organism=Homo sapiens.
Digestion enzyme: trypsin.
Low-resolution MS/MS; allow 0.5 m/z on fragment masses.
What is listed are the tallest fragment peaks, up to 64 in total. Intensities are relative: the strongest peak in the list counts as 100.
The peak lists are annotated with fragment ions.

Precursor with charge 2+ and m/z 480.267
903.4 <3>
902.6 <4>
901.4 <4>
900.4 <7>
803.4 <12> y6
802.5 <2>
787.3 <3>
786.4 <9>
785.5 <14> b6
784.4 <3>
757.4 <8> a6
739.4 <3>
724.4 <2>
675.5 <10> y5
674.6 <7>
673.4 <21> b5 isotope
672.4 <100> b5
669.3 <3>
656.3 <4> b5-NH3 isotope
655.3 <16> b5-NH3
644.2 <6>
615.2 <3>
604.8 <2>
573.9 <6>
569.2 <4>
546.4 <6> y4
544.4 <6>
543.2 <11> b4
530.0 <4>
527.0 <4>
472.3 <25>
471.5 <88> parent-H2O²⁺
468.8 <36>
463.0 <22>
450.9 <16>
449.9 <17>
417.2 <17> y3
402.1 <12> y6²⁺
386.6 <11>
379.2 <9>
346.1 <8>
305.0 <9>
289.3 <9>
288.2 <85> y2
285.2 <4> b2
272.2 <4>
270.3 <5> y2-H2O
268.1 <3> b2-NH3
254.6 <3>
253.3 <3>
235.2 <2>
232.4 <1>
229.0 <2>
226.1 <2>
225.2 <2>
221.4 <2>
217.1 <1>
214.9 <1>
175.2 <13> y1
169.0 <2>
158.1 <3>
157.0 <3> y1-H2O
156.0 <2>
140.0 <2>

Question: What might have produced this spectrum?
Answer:
1) RKEEELR [0.98]

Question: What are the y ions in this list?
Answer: y1, y2, y3, y4, y5 and y6.

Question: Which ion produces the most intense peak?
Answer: The ion b5 accounts for m/z 672.4: the first 5 residues (RKEEE), charge 1+.

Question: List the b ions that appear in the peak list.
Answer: b2, b4, b5 and b6.

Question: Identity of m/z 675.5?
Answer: The annotation at m/z 675.5 is y5, which stands for the last 5 residues (EEELR), charge 1+.